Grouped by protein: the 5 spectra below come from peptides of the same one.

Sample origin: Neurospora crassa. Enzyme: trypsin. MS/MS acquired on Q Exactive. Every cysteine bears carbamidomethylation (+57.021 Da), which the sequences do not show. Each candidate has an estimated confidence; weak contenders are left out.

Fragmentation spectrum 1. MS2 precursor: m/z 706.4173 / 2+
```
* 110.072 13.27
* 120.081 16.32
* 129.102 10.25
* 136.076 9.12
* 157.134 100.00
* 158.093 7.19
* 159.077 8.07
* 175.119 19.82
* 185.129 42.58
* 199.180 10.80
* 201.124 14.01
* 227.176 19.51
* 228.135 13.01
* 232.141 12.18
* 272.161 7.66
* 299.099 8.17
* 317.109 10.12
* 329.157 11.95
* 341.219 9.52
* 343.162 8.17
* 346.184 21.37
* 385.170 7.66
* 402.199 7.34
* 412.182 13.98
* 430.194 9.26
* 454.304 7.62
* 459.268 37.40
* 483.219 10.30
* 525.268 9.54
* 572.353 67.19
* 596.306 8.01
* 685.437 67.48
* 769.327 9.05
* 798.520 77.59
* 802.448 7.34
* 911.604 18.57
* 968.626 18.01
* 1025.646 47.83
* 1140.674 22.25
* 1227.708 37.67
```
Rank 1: ALSDGGLLILLNGR
Conf.: almost certain
Interpreted peaks: 175.119 [y1+], 232.141 [y2+], 346.184 [y3+], 459.268 [y4+], 572.353 [y5+], 685.437 [y6+], 798.520 [y7+], 911.604 [y8+], 968.626 [y9+], 1025.646 [y10+], 1140.674 [y11+], 1227.708 [y12+], 185.129 [b2+], 272.161 [b3+], 158.093 [y1-NH3+], 329.157 [y3-NH3+], 483.219 [b6-H2O+], 596.306 [b7-H2O+], 157.134 [a2+], 199.180 [internal LL-CO], 201.124 [internal LS], 227.176 [internal LL], 228.135 [internal LN], 317.109 [internal SDGG], 341.219 [internal LLN], 343.162 [internal DGGL], 454.304 [internal ILLN]

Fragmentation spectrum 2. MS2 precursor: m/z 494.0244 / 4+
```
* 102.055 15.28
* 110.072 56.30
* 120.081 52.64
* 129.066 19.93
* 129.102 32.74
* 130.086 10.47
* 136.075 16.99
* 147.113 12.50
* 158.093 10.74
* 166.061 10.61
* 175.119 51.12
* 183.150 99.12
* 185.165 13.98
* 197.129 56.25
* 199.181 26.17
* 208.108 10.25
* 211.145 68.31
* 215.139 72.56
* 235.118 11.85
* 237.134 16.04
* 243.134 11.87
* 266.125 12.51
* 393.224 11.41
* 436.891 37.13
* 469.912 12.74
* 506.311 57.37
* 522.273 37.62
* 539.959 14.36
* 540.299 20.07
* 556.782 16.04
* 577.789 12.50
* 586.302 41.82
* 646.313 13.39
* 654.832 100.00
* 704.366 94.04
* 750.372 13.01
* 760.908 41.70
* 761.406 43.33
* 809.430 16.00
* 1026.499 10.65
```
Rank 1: EILPLVHQHREDLFAR
Conf.: almost certain
Interpreted peaks: 175.119 [y1+], 393.224 [y3+], 506.311 [y4+], 750.372 [y6+], 522.273 [y8++], 586.302 [y9++], 654.832 [y10++], 436.891 [y10+++], 704.366 [y11++], 469.912 [y11+++], 760.908 [y12++], 809.430 [y13++], 539.959 [y13+++], 243.134 [b2+], 158.093 [y1-NH3+], 577.789 [y9-NH3++], 646.313 [y10-NH3++], 102.055 [a1+], 215.139 [a2+], 183.150 [internal LP-CO], 211.145 [internal LP], 237.134 [internal VH], 266.125 [internal HQ], 110.072 [imm H], 120.081 [imm F], 761.406 [y12++ iso1]

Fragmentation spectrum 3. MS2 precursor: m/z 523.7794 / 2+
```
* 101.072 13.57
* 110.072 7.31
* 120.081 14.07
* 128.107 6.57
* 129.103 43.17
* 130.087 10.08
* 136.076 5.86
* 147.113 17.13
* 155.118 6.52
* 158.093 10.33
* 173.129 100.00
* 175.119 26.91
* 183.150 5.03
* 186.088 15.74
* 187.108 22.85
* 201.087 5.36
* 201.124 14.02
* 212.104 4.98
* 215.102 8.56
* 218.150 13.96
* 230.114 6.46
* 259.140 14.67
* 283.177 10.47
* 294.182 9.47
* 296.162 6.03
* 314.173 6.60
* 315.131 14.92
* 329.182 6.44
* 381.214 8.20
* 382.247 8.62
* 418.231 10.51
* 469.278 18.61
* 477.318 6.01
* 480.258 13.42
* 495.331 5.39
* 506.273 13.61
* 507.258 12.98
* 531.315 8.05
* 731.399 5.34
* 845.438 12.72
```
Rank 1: DVVYTPPQK
Conf.: almost certain
Interpreted peaks: 147.113 [y1+], 469.278 [y4+], 215.102 [b2+], 314.173 [b3+], 129.103 [y1-H2O+], 130.087 [y1-NH3+], 296.162 [b3-H2O+], 187.108 [a2+], 101.072 [imm Q], 136.076 [imm Y]

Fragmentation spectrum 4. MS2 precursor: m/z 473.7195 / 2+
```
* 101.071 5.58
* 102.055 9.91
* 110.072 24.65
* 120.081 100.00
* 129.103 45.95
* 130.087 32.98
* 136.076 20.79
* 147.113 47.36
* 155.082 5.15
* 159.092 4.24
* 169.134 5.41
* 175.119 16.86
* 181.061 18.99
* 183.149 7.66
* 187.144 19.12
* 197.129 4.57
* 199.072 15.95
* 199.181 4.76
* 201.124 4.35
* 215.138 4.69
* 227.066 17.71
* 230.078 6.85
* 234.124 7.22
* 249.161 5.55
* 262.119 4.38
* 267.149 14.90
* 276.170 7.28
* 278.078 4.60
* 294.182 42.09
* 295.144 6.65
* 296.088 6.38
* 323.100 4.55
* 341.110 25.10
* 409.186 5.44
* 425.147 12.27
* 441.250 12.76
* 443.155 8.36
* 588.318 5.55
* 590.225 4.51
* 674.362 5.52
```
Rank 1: EDNFFFK
Conf.: almost certain
Interpreted peaks: 147.113 [y1+], 294.182 [y2+], 441.250 [y3+], 588.318 [y4+], 129.103 [y1-H2O+], 130.087 [y1-NH3+], 276.170 [y2-H2O+], 227.066 [b2-H2O+], 341.110 [b3-H2O+], 102.055 [a1+], 230.078 [internal DN], 234.124 [internal NF-CO], 262.119 [internal NF], 267.149 [internal FF-CO], 295.144 [internal FF], 409.186 [internal NFF], 120.081 [imm F]

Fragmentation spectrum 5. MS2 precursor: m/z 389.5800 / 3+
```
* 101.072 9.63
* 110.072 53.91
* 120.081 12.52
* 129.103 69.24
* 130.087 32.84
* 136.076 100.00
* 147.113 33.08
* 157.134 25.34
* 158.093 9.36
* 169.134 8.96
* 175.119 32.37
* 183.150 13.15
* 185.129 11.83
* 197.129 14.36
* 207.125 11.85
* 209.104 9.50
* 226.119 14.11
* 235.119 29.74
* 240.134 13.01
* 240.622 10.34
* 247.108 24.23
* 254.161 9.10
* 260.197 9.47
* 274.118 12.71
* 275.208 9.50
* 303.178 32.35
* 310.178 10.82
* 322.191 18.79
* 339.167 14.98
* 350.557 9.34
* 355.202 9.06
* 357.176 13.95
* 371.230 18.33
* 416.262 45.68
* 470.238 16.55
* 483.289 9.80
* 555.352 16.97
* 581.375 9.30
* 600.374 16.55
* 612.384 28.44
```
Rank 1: ALEKLPVLGAR
Conf.: almost certain
Interpreted peaks: 175.119 [y1+], 303.178 [y3+], 416.262 [y4+], 612.384 [y6+], 185.129 [b2+], 555.352 [b5+], 158.093 [y1-NH3+], 483.289 [y9-NH3++], 157.134 [a2+], 371.230 [internal LEK]

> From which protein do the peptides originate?
Acetyl-CoA carboxylase (NCU08535, Q7SBL5).